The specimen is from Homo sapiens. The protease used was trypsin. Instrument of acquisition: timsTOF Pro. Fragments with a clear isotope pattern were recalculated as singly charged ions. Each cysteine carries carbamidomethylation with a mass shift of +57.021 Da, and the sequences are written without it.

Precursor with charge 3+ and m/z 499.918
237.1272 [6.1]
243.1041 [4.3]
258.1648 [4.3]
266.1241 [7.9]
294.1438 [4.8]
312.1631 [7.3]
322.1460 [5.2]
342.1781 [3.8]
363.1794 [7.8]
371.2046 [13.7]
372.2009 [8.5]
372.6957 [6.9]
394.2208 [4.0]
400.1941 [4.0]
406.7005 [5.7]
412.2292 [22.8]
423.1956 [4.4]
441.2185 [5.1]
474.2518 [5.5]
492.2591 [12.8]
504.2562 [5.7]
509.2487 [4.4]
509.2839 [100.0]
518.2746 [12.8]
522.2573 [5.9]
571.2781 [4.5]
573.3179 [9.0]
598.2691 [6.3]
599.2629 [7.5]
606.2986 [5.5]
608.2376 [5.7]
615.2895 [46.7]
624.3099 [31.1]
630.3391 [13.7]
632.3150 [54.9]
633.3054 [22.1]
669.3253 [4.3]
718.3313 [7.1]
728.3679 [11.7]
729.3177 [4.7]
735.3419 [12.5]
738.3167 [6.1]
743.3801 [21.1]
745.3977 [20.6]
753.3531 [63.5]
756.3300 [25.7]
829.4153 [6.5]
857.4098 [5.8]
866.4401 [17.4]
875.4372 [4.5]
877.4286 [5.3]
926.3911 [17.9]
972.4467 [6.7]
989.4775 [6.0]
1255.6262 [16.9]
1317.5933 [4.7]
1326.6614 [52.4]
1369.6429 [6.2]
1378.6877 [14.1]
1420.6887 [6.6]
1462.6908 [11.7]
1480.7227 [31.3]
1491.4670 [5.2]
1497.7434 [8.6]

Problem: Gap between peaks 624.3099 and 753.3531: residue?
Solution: Measured gap 129.0432 versus residue mass 129.0426: a match to glutamate (E).

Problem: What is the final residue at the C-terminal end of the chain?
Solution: K (lysine).

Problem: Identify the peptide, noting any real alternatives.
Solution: KNQFNLEDPHQK
How sure: 0.99

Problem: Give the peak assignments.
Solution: 266.1241 = int(HQ), 363.1794 = int(PHQ), 371.2046 = b3+, 394.2208 = y3-H2O+, 412.2292 = y3+, 492.2591 = y4-NH3+, 509.2839 = y4+, 518.2746 = b4+, 606.2986 = y5-H2O+, 615.2895 = b5-NH3+, 624.3099 = y5+, 632.3150 = b5+, 728.3679 = b6-NH3+, 735.3419 = y6-H2O+, 745.3977 = b6+, 753.3531 = y6+, 857.4098 = b7-NH3+, 866.4401 = y7+, 972.4467 = b8-NH3+, 989.4775 = b8+, 1255.6262 = y10+, 1369.6429 = y11+, 1497.7434 = precursor+

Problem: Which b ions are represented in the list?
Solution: b3, b4, b5, b6 and b8.

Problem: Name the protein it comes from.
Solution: cGMP-specific 3',5'-cyclic phosphodiesterase (PDE5A, O76074), residues 741 to 752.

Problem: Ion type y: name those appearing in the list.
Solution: y3, y4, y5, y6, y7, y10 and y11.

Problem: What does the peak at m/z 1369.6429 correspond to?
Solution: What appears at m/z 1369.6429 is y11+, namely the last 11 residues (NQFNLEDPHQK), charge 1+.